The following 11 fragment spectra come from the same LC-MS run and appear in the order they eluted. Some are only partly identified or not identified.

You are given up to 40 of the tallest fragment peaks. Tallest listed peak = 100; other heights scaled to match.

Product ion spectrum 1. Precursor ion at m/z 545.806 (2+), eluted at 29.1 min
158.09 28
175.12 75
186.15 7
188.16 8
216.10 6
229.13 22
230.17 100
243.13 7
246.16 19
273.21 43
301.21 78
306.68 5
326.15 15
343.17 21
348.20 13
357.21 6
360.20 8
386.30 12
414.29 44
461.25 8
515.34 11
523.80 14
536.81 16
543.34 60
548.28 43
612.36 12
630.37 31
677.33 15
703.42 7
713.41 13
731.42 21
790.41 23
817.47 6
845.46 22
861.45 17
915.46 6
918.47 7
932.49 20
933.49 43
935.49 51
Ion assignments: 175.12 = y1, 246.16 = y2, 360.20 = y3, 461.25 = y4, 548.28 = y5, 677.33 = y6, 790.41 = y7, 301.21 = b1, 414.29 = b2, 543.34 = b3, 630.37 = b4, 731.42 = b5, 845.46 = b6, 158.09 = y1-NH3, 229.13 = y2-NH3, 343.17 = y3-NH3, 612.36 = b4-H2O, 713.41 = b5-H2O, 273.21 = a1, 386.30 = a2, 515.34 = a3, 703.42 = a5, 817.47 = a6, 536.81 = precursor-H2O++, 216.10 = int(TN), 243.13 = int(LE), 230.17 = tag ion
Ranking: {"(+229.16)-ALESTNAR": "99%"}
PTMs: a TMT 6/10/11-plex tag on the N-terminus | Chemical formula: C42[13C]4H80N13[15N]O16 | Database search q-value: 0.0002 | Residues whose order the peaks leave open: none

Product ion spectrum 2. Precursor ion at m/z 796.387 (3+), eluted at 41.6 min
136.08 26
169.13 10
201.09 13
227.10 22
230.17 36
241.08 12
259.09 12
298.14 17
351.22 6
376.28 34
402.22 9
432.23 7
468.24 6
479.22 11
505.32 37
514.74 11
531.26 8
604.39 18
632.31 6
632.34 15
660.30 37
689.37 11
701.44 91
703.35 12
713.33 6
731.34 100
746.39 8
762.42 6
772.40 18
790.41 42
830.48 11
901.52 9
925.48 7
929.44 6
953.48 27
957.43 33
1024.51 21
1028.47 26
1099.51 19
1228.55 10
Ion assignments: 376.28 = y1, 505.32 = y2, 604.39 = y3, 701.44 = y4, 351.22 = y4++, 830.48 = y5, 901.52 = y6, 402.22 = b2, 531.26 = b3, 660.30 = b4, 731.34 = b5, 957.43 = b7, 1028.47 = b8, 1099.51 = b9, 1228.55 = b10, 713.33 = b5-H2O, 632.31 = a4, 703.35 = a5, 929.44 = a7, 201.09 = int(EA), 227.10 = int(PE), 241.08 = int(EE-H2O), 259.09 = int(EE), 298.14 = int(EAP), 230.17 = tag ion
Ranking: {"(+229.16)-GDEEAPEAAEEEAEPVEK(+229.16)": "99%"}
PTMs: a TMT 6/10/11-plex tag on the N-terminus and a TMT 6/10/11-plex tag on K18 | Chemical formula: C95[13C]8H161N21[15N]2O41 | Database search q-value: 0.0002 | Residues whose order the peaks leave open: G1-D2, P6-E7

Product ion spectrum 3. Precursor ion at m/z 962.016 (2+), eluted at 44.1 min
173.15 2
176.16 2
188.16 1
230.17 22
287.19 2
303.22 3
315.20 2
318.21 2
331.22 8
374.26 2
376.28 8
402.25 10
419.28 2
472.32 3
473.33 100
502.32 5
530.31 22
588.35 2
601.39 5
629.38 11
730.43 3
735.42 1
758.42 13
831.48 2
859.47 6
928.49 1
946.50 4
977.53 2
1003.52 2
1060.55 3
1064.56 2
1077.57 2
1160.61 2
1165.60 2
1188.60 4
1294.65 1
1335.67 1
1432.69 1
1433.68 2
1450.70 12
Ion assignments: 376.28 = y1, 473.33 = y2, 588.35 = y3, 735.42 = y4, 977.53 = y7, 1064.56 = y8, 1165.60 = y9, 1294.65 = y10, 331.22 = b1, 402.25 = b2, 530.31 = b3, 629.38 = b4, 758.42 = b5, 859.47 = b6, 946.50 = b7, 1003.52 = b8, 1060.55 = b9, 1188.60 = b10, 1335.67 = b11, 1450.70 = b12, 928.49 = b7-H2O, 1432.69 = b12-H2O, 1433.68 = b12-NH3, 303.22 = a1, 374.26 = a2, 502.32 = a3, 601.39 = a4, 730.43 = a5, 831.48 = a6, 1160.61 = a10, 230.17 = tag ion
Ranking: {"(+229.16)-TAQVETSGGQFDPK(+229.16)": "99%"}
PTMs: a TMT 6/10/11-plex tag on the N-terminus and a TMT 6/10/11-plex tag on K14 | Chemical formula: C78[13C]8H137N19[15N]2O28 | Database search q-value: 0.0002 | Residues whose order the peaks leave open: none

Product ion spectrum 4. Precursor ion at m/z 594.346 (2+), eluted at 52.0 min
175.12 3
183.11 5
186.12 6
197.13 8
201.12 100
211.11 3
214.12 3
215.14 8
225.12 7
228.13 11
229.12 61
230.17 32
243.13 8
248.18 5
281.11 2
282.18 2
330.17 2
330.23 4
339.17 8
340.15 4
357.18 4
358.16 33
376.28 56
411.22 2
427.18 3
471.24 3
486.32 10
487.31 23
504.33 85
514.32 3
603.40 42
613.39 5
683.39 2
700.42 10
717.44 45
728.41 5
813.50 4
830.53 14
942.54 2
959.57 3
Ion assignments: 376.28 = y1, 603.40 = y3, 717.44 = y4, 830.53 = y5, 358.16 = b3, 471.24 = b4, 700.42 = y4-NH3, 813.50 = y5-NH3, 340.15 = b3-H2O, 330.17 = a3, 230.17 = tag ion
Ranking: {"(+42.01)-SDIINNLK(+229.16)": "65%", "(+42.01)-SDININLK(+229.16)": "10%"}

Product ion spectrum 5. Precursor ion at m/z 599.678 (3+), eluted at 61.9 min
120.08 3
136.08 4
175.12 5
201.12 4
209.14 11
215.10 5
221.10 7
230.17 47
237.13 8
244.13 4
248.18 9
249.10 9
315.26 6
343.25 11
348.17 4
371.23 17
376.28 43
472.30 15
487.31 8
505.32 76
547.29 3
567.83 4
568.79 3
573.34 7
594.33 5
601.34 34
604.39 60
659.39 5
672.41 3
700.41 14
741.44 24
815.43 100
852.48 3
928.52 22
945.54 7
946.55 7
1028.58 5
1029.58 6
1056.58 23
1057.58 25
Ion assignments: 376.28 = y1, 505.32 = y2, 604.39 = y3, 741.44 = y4, 371.23 = y4++, 343.25 = b1, 472.30 = b2, 601.34 = b3, 700.41 = b4, 815.43 = b5, 928.52 = b6, 1056.58 = b7, 487.31 = y2-H2O, 852.48 = y5-NH3, 315.26 = a1, 573.34 = a3, 672.41 = a4, 1028.58 = a7, 209.14 = int(HV-CO), 215.10 = int(VD), 237.13 = int(HV), 230.17 = tag ion, 1057.58 = b7 iso1
Ranking: {"(+229.16)-LEEVDLQHVEK(+229.16)": "99%"}
PTMs: a TMT 6/10/11-plex tag on the N-terminus and a TMT 6/10/11-plex tag on K11 | Chemical formula: C74[13C]8H135N17[15N]2O25 | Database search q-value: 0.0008 | Residues whose order the peaks leave open: none

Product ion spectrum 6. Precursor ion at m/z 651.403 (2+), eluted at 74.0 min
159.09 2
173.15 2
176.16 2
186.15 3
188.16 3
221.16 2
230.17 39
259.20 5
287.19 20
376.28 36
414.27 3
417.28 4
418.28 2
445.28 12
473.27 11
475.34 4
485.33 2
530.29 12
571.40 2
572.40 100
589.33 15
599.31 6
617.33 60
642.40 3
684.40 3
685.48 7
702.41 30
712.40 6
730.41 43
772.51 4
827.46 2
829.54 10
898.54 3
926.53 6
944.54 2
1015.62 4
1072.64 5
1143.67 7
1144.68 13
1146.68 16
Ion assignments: 376.28 = y1, 475.34 = y2, 572.40 = y3, 685.48 = y4, 772.51 = y5, 829.54 = y6, 1015.62 = y7, 287.19 = b1, 473.27 = b2, 530.29 = b3, 617.33 = b4, 730.41 = b5, 827.46 = b6, 926.53 = b7, 599.31 = b4-H2O, 712.40 = b5-H2O, 259.20 = a1, 445.28 = a2, 589.33 = a4, 702.41 = a5, 898.54 = a7, 642.40 = precursor-H2O++, 159.09 = imm W, 230.17 = tag ion
Ranking: {"(+229.16)-GWGSIPVK(+229.16)": "99%"}
PTMs: a TMT 6/10/11-plex tag on the N-terminus and a TMT 6/10/11-plex tag on K8 | Chemical formula: C56[13C]8H102N12[15N]2O14 | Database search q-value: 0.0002 | Residues whose order the peaks leave open: none

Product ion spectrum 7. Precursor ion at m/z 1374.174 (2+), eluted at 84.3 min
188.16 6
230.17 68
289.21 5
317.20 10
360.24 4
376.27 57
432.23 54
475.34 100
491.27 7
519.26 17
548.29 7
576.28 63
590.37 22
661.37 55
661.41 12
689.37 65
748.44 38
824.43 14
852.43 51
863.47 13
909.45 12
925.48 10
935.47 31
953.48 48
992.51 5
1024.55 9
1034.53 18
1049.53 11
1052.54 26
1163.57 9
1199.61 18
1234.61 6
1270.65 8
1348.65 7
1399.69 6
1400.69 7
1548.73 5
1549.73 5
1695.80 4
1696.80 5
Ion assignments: 376.27 = y1, 475.34 = y2, 590.37 = y3, 661.41 = y4, 748.44 = y5, 863.47 = y6, 992.51 = y7, 1049.53 = y8, 1163.57 = y9, 1234.61 = y10, 1348.65 = y11, 1548.73 = y13, 1695.80 = y14, 317.20 = b1, 432.23 = b2, 519.26 = b3, 576.28 = b4, 689.37 = b5, 852.43 = b6, 953.48 = b7, 1052.54 = b8, 1199.61 = b9, 1270.65 = b10, 1399.69 = b11, 935.47 = b7-H2O, 1034.53 = b8-H2O, 289.21 = a1, 491.27 = a3, 548.29 = a4, 661.37 = a5, 824.43 = a6, 925.48 = a7, 1024.55 = a8, 230.17 = tag ion, 1400.69 = b11 iso1, 1549.73 = y13 iso1, 1696.80 = y14 iso1
Ranking: {"(+229.16)-SDSGIYTVFAENANGEDSADVK(+229.16)": "99%"}
PTMs: a TMT 6/10/11-plex tag on the N-terminus and a TMT 6/10/11-plex tag on K22 | Chemical formula: C112[13C]8H185N27[15N]2O44 | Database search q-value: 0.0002 | Residues whose order the peaks leave open: none

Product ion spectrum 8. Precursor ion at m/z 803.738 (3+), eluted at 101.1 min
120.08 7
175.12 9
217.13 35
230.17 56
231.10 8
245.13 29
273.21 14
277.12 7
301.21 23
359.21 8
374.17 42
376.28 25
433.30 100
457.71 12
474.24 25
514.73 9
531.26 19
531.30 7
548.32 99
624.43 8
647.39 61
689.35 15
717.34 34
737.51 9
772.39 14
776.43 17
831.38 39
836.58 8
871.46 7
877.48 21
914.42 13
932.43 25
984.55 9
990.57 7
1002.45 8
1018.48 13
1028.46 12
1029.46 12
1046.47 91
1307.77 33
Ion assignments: 376.28 = y1, 433.30 = y2, 548.32 = y3, 647.39 = y4, 776.43 = y5, 877.48 = y6, 990.57 = y7, 359.21 = b1, 474.24 = b2, 531.26 = b3, 717.34 = b4, 831.38 = b5, 932.43 = b6, 1046.47 = b7, 531.30 = y3-NH3, 914.42 = b6-H2O, 1028.46 = b7-H2O, 689.35 = a4, 1018.48 = a7, 217.13 = int(PF-CO), 231.10 = int(TE), 245.13 = int(PF), 277.12 = int(FE), 374.17 = int(PFE), 120.08 = imm F, 230.17 = tag ion
Ranking: {"(+229.16)-EDGWNTNPFELTEVDGK(+229.16)": "99%"}
PTMs: a TMT 6/10/11-plex tag on the N-terminus and a TMT 6/10/11-plex tag on K17 | Chemical formula: C101[13C]8H163N23[15N]2O36 | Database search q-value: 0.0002 | Residues whose order the peaks leave open: P8-E10

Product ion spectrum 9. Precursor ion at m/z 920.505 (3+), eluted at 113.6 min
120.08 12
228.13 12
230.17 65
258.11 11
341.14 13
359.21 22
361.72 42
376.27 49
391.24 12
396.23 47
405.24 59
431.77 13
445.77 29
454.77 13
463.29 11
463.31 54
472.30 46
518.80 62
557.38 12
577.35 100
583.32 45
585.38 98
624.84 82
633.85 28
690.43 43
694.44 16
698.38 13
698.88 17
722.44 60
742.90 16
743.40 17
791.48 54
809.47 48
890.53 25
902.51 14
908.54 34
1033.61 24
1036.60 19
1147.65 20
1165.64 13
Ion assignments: 376.27 = y1, 463.31 = y2, 577.35 = y3, 690.43 = y4, 791.48 = y5, 1033.61 = y7, 1147.65 = y8, 359.21 = b1, 472.30 = b2, 585.38 = b3, 722.44 = b4, 361.72 = b4++, 809.47 = b5, 405.24 = b5++, 908.54 = b6, 454.77 = b6++, 1036.60 = b7, 518.80 = b7++, 1165.64 = b8, 583.32 = b8++, 633.85 = b9++, 742.90 = b11++, 902.51 = y6-H2O, 396.23 = b5-H2O++, 890.53 = b6-H2O, 445.77 = b6-H2O++, 624.84 = b9-H2O++, 698.38 = b10-H2O++, 557.38 = a3, 694.44 = a4, 228.13 = int(VQ), 258.11 = int(QE), 120.08 = imm F, 230.17 = tag ion, 698.88 = b10-H2O++ iso1, 743.40 = b11++ iso1
Ranking: {"(+229.16)-ELLHSVQETFAQNLETINSK(+229.16)": "99%"}
PTMs: a TMT 6/10/11-plex tag on the N-terminus and a TMT 6/10/11-plex tag on K20 | Chemical formula: C116[13C]8H201N29[15N]2O39 | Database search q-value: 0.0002 | Residues whose order the peaks leave open: F10-A11, L14-E15

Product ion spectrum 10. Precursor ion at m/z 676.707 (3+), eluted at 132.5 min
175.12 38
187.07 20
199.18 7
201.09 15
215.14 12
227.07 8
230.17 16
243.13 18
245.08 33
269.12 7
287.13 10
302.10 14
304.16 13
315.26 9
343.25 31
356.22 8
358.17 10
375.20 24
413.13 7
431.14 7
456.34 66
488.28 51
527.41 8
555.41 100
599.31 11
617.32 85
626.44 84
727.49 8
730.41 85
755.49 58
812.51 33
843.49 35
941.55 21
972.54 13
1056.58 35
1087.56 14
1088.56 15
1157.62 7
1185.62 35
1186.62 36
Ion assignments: 175.12 = y1, 304.16 = y2, 375.20 = y3, 488.28 = y4, 617.32 = y5, 730.41 = y6, 843.49 = y7, 972.54 = y8, 1087.56 = y9, 343.25 = b1, 456.34 = b2, 555.41 = b3, 626.44 = b4, 755.49 = b5, 812.51 = b6, 941.55 = b7, 1056.58 = b8, 1185.62 = b9, 287.13 = y2-NH3, 358.17 = y3-NH3, 599.31 = y5-H2O, 315.26 = a1, 527.41 = a3, 727.49 = a5, 1157.62 = a9, 187.07 = int(EG), 201.09 = int(AE), 215.14 = int(EL-CO), 227.07 = int(ED-H2O), 243.13 = int(EL), 245.08 = int(ED), 302.10 = int(GED), 356.22 = int(ELI), 431.14 = int(EGED), 230.17 = tag ion, 1088.56 = y9 iso1, 1186.62 = b9 iso1
Ranking: {"(+229.16)-LLVAEGEDELIELAER": "99%"}
PTMs: a TMT 6/10/11-plex tag on the N-terminus | Chemical formula: C86[13C]4H151N20[15N]O31 | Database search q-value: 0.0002 | Residues whose order the peaks leave open: none

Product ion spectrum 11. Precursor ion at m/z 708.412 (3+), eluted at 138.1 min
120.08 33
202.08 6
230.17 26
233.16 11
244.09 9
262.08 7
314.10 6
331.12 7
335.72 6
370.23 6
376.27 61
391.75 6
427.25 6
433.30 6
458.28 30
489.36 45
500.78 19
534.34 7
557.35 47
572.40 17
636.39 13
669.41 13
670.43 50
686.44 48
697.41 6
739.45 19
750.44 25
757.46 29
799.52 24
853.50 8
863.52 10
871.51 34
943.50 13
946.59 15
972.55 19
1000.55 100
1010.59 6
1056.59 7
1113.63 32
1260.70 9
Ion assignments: 376.27 = y1, 489.36 = y2, 636.39 = y3, 750.44 = y4, 863.52 = y5, 1010.59 = y6, 458.28 = b2, 557.35 = b3, 670.43 = b4, 757.46 = b5, 871.51 = b6, 1000.55 = b7, 1113.63 = b8, 1260.70 = b9, 572.40 = y3-CH4SO, 686.44 = y4-CH4SO, 799.52 = y5-CH4SO, 946.59 = y6-CH4SO, 739.45 = b5-H2O, 853.50 = b6-H2O, 972.55 = a7, 202.08 = int(SN), 244.09 = int(NE), 262.08 = int(NM(+15.99)), 331.12 = int(SNE), 120.08 = imm F, 230.17 = tag ion
Ranking: {"(+229.16)-LDVLSNELFINM(+15.99)LK(+229.16)": "99%"}
PTMs: a TMT 6/10/11-plex tag on the N-terminus, oxidation on M12 and a TMT 6/10/11-plex tag on K14 | Chemical formula: C91[13C]8H165N19[15N]2O27S | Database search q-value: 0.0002 | Residues whose order the peaks leave open: L1-D2

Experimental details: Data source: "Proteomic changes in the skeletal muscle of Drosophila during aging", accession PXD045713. Sample source (organism): Drosophila melanogaster. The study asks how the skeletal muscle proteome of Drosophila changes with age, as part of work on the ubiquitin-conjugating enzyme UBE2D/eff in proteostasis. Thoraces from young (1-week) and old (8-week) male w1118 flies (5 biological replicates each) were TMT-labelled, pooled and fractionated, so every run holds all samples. Sample conditions: run type: fraction series; strain: w1118; material: thorax (skeletal muscle), male; mixed conditions: age 1 week and 8 weeks; fraction: 8. The protein sample was treated with trypsin for digestion. Measured on Orbitrap Fusion (HCD).